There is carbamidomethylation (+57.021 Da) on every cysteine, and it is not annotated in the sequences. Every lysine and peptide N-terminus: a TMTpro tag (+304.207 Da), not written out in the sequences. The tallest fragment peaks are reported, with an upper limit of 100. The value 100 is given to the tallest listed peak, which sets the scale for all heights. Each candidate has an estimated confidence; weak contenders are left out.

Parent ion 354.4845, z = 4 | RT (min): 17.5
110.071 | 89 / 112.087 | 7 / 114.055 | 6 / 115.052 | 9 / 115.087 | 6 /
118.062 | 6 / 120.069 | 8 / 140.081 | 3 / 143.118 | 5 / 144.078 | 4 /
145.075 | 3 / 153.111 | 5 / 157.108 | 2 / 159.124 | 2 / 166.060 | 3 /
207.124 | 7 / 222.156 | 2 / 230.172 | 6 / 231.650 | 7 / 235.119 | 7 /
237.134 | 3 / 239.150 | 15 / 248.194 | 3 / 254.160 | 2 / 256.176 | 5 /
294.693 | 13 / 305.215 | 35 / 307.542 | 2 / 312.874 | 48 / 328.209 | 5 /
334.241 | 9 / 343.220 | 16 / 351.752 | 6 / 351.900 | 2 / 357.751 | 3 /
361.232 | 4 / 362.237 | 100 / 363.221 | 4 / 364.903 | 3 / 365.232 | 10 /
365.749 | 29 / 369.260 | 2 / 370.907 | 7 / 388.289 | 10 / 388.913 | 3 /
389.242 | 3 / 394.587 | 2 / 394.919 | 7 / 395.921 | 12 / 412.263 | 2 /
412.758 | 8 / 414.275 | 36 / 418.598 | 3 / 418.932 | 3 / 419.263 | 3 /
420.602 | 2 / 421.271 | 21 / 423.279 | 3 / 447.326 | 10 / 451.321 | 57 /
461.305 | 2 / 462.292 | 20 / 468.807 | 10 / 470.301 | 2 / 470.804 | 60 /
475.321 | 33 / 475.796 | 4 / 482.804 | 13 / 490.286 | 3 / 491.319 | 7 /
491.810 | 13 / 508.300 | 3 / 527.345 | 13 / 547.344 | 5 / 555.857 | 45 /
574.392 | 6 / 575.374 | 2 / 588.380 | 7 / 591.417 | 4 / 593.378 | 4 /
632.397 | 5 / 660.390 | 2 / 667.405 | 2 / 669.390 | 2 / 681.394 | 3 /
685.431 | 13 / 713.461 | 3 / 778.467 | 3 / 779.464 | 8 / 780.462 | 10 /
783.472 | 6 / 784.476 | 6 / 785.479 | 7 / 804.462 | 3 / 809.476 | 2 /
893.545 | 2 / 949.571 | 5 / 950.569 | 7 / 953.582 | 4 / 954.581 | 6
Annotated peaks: imm. H at 110.071, imm. R-NH3 at 112.087, PH-CO internal at 207.124, PH internal at 235.119, RP internal at 254.160, VR internal at 256.176, y2^2 at 294.693, cleaved tag at 305.215, a1 at 334.241, y3^2 at 343.220, y6^3 at 351.900, b1 at 362.237, b4^2 at 365.749, LVR internal at 369.260, y4-NH3^2 at 412.758, b5^2 at 414.275, y4^2 at 421.271, a2 at 447.326, y1 at 451.321, y5-NH3^2 at 462.292, y5^2 at 470.804, b2 at 475.321, b6^2 at 482.804, VRPH internal at 490.286, y6^2 at 527.345, b3 at 574.392, y2 at 588.380, y3 at 685.431, b4-NH3 at 713.461
Assignment: GLVRPHK (prob. 0.99)
Mods: only the fixed ones | Elemental formula: C52[13C]14H113N15[15N]4O14 | Theoretical neutral mass: 1413.9065 Da | Precursor mass error: +1.7 ppm | Share of listed intensity explained: 59% | Backbone bonds with an ion: 6 of 6 | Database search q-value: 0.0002 | Protein match: Probable ATP-dependent RNA helicase DDX56 (DDX56, Q9NY93) | Protein positions: 503-509 | Protein's organism: Homo sapiens | Observed mass: 1413.909 Da

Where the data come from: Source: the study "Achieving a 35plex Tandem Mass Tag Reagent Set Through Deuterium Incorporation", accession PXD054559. Sample species: Homo sapiens. Sample details: material: cells. Digestion of the proteins employed trypsin. Fragmentation: HCD.